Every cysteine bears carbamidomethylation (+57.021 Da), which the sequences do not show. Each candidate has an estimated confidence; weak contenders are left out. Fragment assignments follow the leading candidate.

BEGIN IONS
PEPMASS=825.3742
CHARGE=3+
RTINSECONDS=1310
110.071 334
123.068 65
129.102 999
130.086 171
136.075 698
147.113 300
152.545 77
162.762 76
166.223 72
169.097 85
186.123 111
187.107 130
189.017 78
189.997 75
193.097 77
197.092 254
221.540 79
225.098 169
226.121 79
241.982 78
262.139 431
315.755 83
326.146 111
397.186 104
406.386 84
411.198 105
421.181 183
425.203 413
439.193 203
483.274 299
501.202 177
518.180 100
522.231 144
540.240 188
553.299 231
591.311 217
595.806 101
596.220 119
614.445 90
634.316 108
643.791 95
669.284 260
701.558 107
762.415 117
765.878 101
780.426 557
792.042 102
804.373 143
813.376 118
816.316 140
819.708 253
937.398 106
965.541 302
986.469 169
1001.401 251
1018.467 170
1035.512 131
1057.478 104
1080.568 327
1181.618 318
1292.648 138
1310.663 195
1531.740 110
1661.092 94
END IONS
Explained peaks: y1 +K (147.113); y2 +D (262.139); y3 +Y (425.203); y4 +K (553.299); y7 +GGI (780.426); y9 +GK (965.541); y9 2+ (483.274); y10 +D (1080.568); y11 +T (1181.618); y11 2+ (591.311); y12 +E (1310.663); b9 (1001.401); b9 2+ (501.202); y1-H2O (129.102); y1-NH3 (130.086); y7-H2O (762.415); y12-H2O (1292.648); b3-H2O (226.121); b9-CH4SO (937.398); p-NH3 3+ (819.708); internal-GK (186.123); internal-TAHT (411.198); internal-AHTE (439.193); immonium H (110.071); immonium Y (136.075)
Top hit: ATAHTEM[Oxidation]QDYETDGKGGIKYDK [fairly high]
Mods: oxidation on M7
Molecular formula: C104H160N28O40S
Precursor mass error: -2.4 ppm
Bonds covered: 10 of 21
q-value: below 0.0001
From protein: Outer membrane protein beta-barrel domain-containing protein (CTI16_02335, A0AAJ3RIN5)
Stretches of unproven order: A1-D9, G14-K15, G16-I18

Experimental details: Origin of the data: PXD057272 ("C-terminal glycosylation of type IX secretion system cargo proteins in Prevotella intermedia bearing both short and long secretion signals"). Organism: Prevotella intermedia ATCC 25611 = DSM 20706. Sample conditions: strain: ATCC 25611; medium: brain-heart infusion and tryptic soy broth with hemin, vitamin K and cysteine; time: 24 h growth. The digestion used trypsin. The instrument in this experiment was Orbitrap Fusion Lumos.